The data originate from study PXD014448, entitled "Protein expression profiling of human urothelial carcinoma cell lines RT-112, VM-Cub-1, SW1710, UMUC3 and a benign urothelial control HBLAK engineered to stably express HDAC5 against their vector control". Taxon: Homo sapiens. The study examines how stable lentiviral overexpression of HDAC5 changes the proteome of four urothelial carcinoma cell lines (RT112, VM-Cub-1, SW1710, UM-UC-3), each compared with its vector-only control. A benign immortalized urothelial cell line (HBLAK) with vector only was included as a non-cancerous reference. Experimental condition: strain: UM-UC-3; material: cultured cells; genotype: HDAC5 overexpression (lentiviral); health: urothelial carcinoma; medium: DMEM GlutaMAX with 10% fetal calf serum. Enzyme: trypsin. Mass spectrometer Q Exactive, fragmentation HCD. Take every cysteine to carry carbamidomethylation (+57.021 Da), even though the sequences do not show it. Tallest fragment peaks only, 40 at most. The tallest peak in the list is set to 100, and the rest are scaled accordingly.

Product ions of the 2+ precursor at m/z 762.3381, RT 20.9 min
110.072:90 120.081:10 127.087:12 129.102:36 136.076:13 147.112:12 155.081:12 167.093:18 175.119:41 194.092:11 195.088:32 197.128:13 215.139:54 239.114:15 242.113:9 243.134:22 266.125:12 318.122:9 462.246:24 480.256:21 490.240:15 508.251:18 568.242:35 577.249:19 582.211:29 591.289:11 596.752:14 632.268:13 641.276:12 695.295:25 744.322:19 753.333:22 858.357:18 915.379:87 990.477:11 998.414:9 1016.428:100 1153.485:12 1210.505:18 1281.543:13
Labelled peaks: 175.119 = y1 +R, 582.211 = y4 +SCC, 695.295 = y5 +L, 858.357 = y6 +Y, 915.379 = y7 +G, 1016.428 = y8 +T, 1153.485 = y9 +H, 577.249 = y9^2, 1210.505 = y10 +G, 1281.543 = y11 +A, 641.276 = y11^2, 243.134 = b2 +EL, 508.251 = b5 +AGH, 318.122 = y2-17, 998.414 = y8-18, 568.242 = y9-18^2, 596.752 = y10-18^2, 632.268 = y11-18^2, 490.240 = b5-18, 591.289 = b6-18, 215.139 = a2, 480.256 = a5, 753.333 = p-18^2, 167.093 = internal GH-28, 195.088 = internal GH, 239.114 = internal HT, 266.125 = internal AGH, 110.072 = imm H, 136.076 = imm Y
Best match: ELAGHTGYLSCCR - firm, 99%
Molecular formula: C62H98N20O21S2; Calculated monoisotopic mass: 1522.6657 Da; Mass error: -2.6 ppm; Bond coverage: 9 of 12; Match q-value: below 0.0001; Source protein: Guanine nucleotide-binding protein G(I)/G(S)/G(T) subunit beta-1 (GNB1, P62873); Taxon: Homo sapiens; Order taken from the database: E1-L2, S10-C12